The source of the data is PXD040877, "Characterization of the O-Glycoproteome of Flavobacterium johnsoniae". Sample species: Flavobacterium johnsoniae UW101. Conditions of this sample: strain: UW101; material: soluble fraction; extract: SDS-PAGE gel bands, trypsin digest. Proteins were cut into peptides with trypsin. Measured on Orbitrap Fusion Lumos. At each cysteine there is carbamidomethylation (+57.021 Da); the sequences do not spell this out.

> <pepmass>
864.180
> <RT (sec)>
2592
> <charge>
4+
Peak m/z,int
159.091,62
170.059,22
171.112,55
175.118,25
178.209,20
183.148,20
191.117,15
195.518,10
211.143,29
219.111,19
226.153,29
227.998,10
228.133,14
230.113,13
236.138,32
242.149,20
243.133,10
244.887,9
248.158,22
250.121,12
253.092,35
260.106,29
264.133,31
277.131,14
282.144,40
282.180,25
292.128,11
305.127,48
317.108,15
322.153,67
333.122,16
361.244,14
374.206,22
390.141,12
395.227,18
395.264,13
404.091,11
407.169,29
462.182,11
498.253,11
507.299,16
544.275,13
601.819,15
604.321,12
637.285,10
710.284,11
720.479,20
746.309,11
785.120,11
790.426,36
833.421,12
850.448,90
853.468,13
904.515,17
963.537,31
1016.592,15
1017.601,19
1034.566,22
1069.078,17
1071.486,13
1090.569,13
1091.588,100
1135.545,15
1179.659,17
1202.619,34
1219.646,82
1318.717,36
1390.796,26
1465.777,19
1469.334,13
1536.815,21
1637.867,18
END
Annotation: 175.118 (y1), 507.299 (y4), 850.448 (y7), 963.537 (y8), 1034.566 (y9), 1091.588 (y10), 1219.646 (y11), 1318.717 (y12), 1465.777 (y13), 1536.815 (y14), 1637.867 (y15), 407.169 (b3), 833.421 (y7-NH3), 1202.619 (y11-NH3), 601.819 (y11-NH3 2+), 322.153 (a2), 242.149 (int. GAI), 292.128 (int. YGA), 159.091 (immonium W)
Best candidate: WYGAFTQLEYSKDNLTAFVQGAISQQGFKR
Estimated confidence: strong
PTMs: none | Molecular formula: C159H233N41O46 | Backbone bonds with an ion: 12 of 29 | Stretches of unproven order: W1-G3, A4-L15, S24-Q26, G27-K29